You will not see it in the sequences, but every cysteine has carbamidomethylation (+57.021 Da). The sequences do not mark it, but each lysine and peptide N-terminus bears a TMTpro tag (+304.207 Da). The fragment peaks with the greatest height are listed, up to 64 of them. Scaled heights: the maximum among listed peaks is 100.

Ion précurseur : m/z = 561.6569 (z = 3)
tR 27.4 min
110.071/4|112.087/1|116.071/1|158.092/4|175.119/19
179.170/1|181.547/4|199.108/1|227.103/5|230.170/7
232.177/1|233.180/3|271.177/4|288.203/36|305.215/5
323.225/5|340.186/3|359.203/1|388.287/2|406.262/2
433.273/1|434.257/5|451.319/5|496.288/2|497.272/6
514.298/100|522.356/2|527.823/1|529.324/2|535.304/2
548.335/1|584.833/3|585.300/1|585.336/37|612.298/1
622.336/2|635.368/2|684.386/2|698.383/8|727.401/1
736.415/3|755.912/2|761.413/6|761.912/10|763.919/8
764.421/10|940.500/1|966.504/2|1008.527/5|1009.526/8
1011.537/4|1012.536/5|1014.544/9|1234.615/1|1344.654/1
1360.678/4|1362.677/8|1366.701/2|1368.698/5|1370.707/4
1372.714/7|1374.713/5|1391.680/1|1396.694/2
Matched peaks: y1 at 175.119, y2 at 288.203, y4 at 514.298, b1 at 434.257, b2 at 535.304, b3 at 622.336, b4^2+ at 527.823, b5^2+ at 585.336, b7^2+ at 698.383, y1-NH3 at 158.092, y2-NH3 at 271.177, y4-H2O at 496.288, y4-NH3 at 497.272, y5-NH3 at 612.298, a1 at 406.262, internal PE-CO at 199.108, internal PE at 227.103, internal PEL at 340.186, internal KD at 548.335, internal SKD at 635.368, internal TSKD at 736.415, imm R-NH3 at 112.087, cleaved tag at 305.215
Best candidate: ETSKDPELR
How sure: 99%
Alternative assignments: none
Mods: only the fixed ones | Chemical formula: C60[13C]14H125N15[15N]4O24 | Calculated mass: 1681.9496 Da | Precursor error: -0.4 ppm | Share of listed intensity explained: 61% | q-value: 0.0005

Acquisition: Sample origin: Mus musculus. Experimental condition: material: cerebellum; tmt mix: wild type and Fmr1 knockout. The proteins were cleaved with trypsin. Instrument used: Orbitrap Eclipse. Fragmentation used: HCD.